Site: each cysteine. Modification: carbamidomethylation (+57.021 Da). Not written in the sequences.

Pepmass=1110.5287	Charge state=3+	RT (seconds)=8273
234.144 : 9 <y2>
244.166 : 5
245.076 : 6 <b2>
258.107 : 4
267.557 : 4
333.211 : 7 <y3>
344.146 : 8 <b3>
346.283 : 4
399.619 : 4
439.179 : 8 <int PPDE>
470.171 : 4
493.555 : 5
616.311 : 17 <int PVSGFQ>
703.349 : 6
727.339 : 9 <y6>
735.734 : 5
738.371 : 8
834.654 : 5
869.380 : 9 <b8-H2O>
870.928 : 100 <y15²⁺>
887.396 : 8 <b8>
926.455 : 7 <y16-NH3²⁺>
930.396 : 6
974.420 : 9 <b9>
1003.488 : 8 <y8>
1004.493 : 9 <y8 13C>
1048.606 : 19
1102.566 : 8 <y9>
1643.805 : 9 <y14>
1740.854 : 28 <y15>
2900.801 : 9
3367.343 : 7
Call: EDVLGCNVSPVSGFQPPDESLVYLCYAVSK (very likely, 90%)
Molecular formula: C147H225N35O49S2; Calculated monoisotopic mass: 3328.5632 Da; Protein: BOS complex subunit NOMO1 (Nomo1, Q6GQT9); Position in protein: 237-266; Order not fixed by the main ion series: E1-D2, L4-V8, P10-Q15, P17-L21, Y23-L24, C25-A27, S29-K30

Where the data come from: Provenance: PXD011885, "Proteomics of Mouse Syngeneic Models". The biological material was derived from Mus musculus. Recorded for this sample: strain: LLCsr; tumor type: lung cancer; extract: membrane-enriched fraction. Digested with trypsin. Which instrument and fragmentation? Q Exactive and HCD.